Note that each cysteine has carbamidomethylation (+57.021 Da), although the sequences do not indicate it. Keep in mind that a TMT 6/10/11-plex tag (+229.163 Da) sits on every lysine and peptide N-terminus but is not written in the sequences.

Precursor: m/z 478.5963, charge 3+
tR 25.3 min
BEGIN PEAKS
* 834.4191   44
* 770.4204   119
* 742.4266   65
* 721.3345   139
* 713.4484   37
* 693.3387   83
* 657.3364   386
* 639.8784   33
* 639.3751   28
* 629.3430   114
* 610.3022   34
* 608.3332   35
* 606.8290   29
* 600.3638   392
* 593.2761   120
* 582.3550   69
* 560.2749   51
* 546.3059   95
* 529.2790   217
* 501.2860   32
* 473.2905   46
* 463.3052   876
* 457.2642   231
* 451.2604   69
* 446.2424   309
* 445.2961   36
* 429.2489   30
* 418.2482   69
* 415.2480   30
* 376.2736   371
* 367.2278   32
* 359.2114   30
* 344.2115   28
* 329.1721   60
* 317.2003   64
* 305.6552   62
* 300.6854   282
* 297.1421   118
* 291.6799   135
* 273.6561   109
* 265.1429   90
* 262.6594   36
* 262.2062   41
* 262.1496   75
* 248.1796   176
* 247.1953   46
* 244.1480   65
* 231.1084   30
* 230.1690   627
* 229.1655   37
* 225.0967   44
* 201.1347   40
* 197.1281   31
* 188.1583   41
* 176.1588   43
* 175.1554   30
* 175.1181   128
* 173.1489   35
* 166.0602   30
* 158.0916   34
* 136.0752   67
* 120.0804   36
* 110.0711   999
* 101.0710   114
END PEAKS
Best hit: SEM[Oxidation]QIHSK
Est. probability: 0.99
PTMs: oxidation on M3
Molecular formula: C55[13C]8H106N14[15N]2O19S
Monoisotopic mass: 1432.7750 Da
Error: -5.5 ppm
Explained intensity: 72%
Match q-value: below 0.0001
Observed mass: 1432.767 Da
Peak assignments: 101.07 (imm Q); 110.07 (imm H); 225.10 (internal HS); 230.17 (tag ion); 291.68 (y3-H2O²⁺); 300.69 (y3²⁺); 317.20 (b1); 376.27 (y1); 418.25 (a2); 445.30 (y2-H2O); 446.24 (b2); 457.26 (precursor-CH4SO³⁺); 463.31 (y2); 529.28 (b3-CH4SO); 582.36 (y3-H2O); 593.28 (b3); 600.36 (y3); 657.34 (b4-CH4SO); 693.34 (a4); 713.45 (y4); 721.33 (b4); 770.42 (b5-CH4SO); 834.42 (b5)

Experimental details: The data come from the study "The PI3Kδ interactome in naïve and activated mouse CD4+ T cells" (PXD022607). The sample was prepared from Mus musculus. Protease: trypsin. Data were collected with HCD fragmentation on Q Exactive Plus.